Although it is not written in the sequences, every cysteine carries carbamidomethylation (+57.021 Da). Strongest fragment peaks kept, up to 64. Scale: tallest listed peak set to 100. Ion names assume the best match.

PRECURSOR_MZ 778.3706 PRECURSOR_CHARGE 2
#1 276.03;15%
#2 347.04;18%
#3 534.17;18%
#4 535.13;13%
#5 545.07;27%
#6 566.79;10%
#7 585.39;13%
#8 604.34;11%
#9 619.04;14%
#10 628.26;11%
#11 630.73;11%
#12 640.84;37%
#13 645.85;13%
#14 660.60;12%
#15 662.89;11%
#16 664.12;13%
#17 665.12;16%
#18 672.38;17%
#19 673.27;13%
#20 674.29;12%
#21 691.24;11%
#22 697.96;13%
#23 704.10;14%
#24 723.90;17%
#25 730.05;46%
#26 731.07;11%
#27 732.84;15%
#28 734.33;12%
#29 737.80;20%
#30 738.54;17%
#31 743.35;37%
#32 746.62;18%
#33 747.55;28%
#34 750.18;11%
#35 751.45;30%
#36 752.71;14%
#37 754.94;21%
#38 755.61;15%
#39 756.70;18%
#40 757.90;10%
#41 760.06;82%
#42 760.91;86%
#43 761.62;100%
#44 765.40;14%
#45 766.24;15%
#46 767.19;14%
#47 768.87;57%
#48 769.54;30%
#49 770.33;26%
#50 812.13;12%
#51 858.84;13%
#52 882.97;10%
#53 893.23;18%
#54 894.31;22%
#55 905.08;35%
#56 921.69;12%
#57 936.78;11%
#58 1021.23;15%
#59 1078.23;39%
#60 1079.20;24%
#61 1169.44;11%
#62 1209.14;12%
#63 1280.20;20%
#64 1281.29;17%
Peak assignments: y5 at 545.07, y7 at 730.05, y8 at 893.23, y9 at 1021.23, y10 at 1078.23, y12 at 1280.20, y12++ at 640.84, b2 at 276.03, b3 at 347.04, b6 at 662.89, b8 at 882.97, prec-H2O++ at 768.87, y7 M+1 at 731.07, y10 M+1 at 1079.20, y12 M+1 at 1281.29
Best match: FQAMGQYGQGELAR (almost certain)
PTMs: none | Molecular formula: C67H102N20O21S | Theoretical neutral mass: 1554.7249 Da | Error: +1.1 ppm | Matched intensity: 27% | Backbone bonds with an ion: 8 of 13 | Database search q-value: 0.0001 | Neutral mass: 1554.727 Da

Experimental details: For digestion, trypsin was used. Peptide fragmentation: CID. Low-resolution MS/MS; allow 0.5 m/z on fragment masses.